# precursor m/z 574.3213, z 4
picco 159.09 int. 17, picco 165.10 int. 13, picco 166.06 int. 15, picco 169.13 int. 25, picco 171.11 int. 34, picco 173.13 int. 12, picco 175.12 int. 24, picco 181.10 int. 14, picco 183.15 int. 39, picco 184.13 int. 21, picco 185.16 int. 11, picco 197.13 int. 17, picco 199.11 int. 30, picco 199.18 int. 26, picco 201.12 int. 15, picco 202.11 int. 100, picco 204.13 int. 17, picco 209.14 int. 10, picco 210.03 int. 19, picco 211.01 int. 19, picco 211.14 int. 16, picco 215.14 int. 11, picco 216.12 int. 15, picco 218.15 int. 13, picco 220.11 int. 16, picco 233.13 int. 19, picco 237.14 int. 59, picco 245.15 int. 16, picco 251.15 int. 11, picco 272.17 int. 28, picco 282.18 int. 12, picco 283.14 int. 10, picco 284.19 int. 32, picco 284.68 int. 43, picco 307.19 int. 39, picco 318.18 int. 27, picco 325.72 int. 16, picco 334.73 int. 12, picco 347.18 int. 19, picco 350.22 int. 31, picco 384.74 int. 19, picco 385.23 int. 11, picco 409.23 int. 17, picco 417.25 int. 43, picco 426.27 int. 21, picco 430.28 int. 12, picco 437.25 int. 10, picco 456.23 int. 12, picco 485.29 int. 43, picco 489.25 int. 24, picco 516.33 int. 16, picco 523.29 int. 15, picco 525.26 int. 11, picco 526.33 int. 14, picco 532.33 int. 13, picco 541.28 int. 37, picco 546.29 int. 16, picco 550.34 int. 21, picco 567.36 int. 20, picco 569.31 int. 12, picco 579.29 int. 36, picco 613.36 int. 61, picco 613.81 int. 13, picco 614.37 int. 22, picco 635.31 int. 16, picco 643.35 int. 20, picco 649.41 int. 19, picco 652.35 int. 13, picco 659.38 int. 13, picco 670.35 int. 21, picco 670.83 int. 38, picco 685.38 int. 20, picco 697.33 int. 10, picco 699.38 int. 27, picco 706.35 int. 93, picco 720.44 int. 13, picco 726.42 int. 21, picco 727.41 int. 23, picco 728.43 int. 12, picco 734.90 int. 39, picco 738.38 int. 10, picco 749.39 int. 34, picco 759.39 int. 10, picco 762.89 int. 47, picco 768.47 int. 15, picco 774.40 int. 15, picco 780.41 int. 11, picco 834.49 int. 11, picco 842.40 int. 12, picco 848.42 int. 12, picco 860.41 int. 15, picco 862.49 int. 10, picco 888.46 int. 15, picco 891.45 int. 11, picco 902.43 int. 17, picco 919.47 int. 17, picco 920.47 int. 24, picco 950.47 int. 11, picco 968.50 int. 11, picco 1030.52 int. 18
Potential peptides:
1. VHLSLVANPSHLEAVNPVVNGK (99%)
Molecular formula: C102H168N30O30 | Error: +0.8 ppm | Intensity explained: 24% | Backbone bonds with an ion: 14 of 21 | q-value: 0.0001 | Measured neutral mass: 2293.256 Da
Labelled peaks:
204.13	y_2
209.14	a_2
237.14	b_2
283.14	int(ANP)
307.19	y_6^2
318.18	y_3
350.22	b_3
409.23	b_8-17^2
417.25	y_4
437.25	b_4
523.29	b_15^3
532.33	b_5-18
550.34	b_5
569.31	b_11-18^2
613.36	y_6
649.41	b_6
699.38	b_13^2
720.44	b_7
727.41	y_7
734.90	b_14^2
834.49	b_8

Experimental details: The sample comes from Ectocarpus siliculosus. Experimental condition: strain: Ec32; material: histones from isolated nuclei; extract: acid-extracted histones, SDS-PAGE gel band, protease digest. Digestion enzyme: trypsin. The spectra come from Q Exactive HF-X, and fragmentation was by HCD.